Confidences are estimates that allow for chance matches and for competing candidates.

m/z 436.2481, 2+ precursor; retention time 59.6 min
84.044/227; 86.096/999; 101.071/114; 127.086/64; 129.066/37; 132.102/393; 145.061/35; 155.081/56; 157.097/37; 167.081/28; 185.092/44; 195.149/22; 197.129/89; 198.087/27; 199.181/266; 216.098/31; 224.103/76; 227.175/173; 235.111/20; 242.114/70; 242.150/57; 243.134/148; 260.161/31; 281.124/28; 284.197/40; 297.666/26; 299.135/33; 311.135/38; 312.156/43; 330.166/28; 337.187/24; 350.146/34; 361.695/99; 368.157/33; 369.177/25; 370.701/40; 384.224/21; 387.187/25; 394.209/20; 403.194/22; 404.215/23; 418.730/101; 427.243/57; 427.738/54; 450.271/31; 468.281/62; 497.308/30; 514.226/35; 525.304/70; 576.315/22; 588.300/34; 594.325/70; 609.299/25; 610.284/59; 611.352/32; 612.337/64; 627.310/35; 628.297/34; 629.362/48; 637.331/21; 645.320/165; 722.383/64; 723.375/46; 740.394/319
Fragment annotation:
mz,ion
132.102,y1
260.161,y2
404.215,y4
588.300,y6
645.320,y7
227.175,b2
284.197,b3
468.281,b5
525.304,b6
612.337,b7
740.394,b8
242.150,y2-H2O
243.134,y2-NH3
330.166,y3-NH3
387.187,y4-NH3
627.310,y7-H2O
628.297,y7-NH3
450.271,b5-H2O
594.325,b7-H2O
722.383,b8-H2O
723.375,b8-NH3
199.181,a2
497.308,a6
427.243,p-H2O²⁺
427.738,p-NH3²⁺
127.086,GP-CO internal
145.061,SG internal
155.081,GP internal
157.097,PS-CO internal
167.081,PS-H2O internal
185.092,PS internal
198.087,SQ-H2O internal
216.098,SQ internal
224.103,GPS-H2O internal
242.114,GPS internal
299.135,GPSG internal
84.044,immonium Q-NH3
86.096,immonium L/I
101.071,immonium Q
Best candidate: ILGPSGSQL - 99%
Modified residues: none
Calculated monoisotopic mass: 870.4811 Da
Precursor mass error: +0.6 ppm
Bond coverage: 6 of 8
Protein: Mitogen-activated protein kinase 6 (MAPK6, Q16659)
Residues: 83-91
Stretches of unproven order: P4-S5

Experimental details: Sample from Homo sapiens. Sample details: run type: fraction series; strain: SK-N-MC expressing HLA-A*02:01; material: cells; health: Ewing sarcoma; treatment: interferon gamma; dose: 100 IU/mL; time: 24 h; extract: HLA class I peptides (bb7.2 immunoprecipitation); fraction: 6. There was no protease digestion in this experiment. Peptides were fragmented with HCD and the spectra were recorded on Orbitrap Fusion.